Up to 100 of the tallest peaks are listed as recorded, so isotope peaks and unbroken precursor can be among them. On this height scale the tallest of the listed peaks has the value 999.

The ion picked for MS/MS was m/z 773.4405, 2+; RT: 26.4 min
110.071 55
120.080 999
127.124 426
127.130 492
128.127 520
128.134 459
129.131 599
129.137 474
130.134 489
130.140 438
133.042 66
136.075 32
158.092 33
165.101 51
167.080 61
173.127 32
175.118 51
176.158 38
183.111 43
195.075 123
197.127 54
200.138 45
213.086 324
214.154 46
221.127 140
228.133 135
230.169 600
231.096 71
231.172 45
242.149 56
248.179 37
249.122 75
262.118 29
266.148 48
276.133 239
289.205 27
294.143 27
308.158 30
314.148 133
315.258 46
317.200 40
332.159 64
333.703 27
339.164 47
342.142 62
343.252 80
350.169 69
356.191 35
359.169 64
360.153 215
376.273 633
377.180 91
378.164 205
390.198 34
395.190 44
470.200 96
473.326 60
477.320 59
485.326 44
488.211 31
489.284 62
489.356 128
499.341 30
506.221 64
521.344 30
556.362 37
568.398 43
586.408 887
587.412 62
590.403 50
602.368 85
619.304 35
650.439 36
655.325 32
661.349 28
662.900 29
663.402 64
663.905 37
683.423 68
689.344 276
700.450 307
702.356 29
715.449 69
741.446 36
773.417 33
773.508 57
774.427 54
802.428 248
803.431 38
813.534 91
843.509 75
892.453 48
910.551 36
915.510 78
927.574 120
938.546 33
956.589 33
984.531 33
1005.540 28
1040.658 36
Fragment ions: 120.080 immonium F, 127.124 reporter ion, 127.130 reporter ion, 128.127 reporter ion, 128.134 reporter ion, 129.131 reporter ion, 129.137 reporter ion, 130.134 reporter ion, 130.140 reporter ion, 200.138 internal-IN-CO, 213.086 b2-H2O, 214.154 internal-QI-CO, 221.127 internal-TF-CO, 228.133 internal-IN, 230.169 cleaved tag, 231.096 b2, 231.172 cleaved tag M+1, 242.149 internal-QI, 249.122 internal-TF, 276.133 internal-FQ, 350.169 a3, 356.191 internal-QIN, 359.169 internal-TFQ-H2O, 360.153 b3-H2O, 376.273 y1, 377.180 internal-TFQ, 378.164 b3, 488.211 b4-H2O, 489.356 y2, 506.221 b4, 568.398 y3-H2O, 586.408 y3, 587.412 y3 M+1, 619.304 b5, 683.423 y4-NH3, 700.450 y4, 813.534 y5, 910.551 y6-NH3, 927.574 y6, 1040.658 y7
Top candidate: (ac)-STFQINLNPLK(tmt)
Confidence: confident, 99%
Mods: acetylation on the N-terminus and a TMT 6/10/11-plex tag on K11
Elemental formula: C68[13C]4H117N16[15N]O20
Calculated mass: 1544.8765 Da
Mass error: -6.5 ppm
Intensity explained: 75%
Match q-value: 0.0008

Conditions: Proteins were subjected to digestion with trypsin. Tandem mass spectra were obtained by HCD.